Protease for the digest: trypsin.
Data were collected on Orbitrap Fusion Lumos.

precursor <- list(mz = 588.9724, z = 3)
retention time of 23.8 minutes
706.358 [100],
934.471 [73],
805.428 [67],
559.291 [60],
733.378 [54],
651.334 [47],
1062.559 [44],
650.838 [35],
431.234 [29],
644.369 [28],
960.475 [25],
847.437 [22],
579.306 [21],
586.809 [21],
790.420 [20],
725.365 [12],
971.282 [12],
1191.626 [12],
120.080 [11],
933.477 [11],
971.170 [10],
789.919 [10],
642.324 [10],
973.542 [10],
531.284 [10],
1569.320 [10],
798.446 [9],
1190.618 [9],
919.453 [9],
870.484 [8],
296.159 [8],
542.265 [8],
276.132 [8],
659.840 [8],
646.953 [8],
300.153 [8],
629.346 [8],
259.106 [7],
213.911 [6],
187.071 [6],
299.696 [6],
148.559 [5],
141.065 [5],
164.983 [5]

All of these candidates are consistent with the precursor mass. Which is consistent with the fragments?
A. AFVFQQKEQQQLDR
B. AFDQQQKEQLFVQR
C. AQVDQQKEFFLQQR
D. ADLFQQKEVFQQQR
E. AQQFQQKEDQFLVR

Candidate D.

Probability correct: 99%
Marked peaks: y5 (706.358), y7 (934.471), y6 (805.428), y4 (559.291), y11²⁺ (733.378), y10-NH3²⁺ (651.334), y8 (1062.559), y10-H2O²⁺ (650.838), y3 (431.234), b8 (960.475), y13²⁺ (847.437), y9-H2O²⁺ (586.809), y12²⁺ iso1 (790.420), y9 iso1 (1191.626), immonium F (120.080), y12²⁺ (789.919), y9 (1190.618), y4-NH3 (542.265), int FQ (276.132), y10²⁺ (659.840), b3 (300.153), b2 (187.071)